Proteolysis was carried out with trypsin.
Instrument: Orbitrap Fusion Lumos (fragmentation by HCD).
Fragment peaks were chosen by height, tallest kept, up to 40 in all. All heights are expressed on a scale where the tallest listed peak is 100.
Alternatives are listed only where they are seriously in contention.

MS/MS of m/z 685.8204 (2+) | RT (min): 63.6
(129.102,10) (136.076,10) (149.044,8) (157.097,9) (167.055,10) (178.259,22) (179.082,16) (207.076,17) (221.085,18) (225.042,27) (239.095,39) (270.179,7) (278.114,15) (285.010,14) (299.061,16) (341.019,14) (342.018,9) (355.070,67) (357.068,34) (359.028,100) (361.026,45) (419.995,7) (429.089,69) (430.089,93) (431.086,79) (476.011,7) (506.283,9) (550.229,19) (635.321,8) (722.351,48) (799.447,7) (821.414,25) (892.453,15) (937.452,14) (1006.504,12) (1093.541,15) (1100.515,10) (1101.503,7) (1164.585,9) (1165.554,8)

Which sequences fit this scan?
(carb)-YASNAVSESMIR, probability 90%

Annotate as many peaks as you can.
y4 (506.28), y5 (635.32), y6 (722.35), y7 (821.41), y8 (892.45), y9 (1006.50), y10 (1093.54), y11 (1164.59), b1 (207.08), b2 (278.11), b5 (550.23), a1 (179.08), Imm-Y (136.08)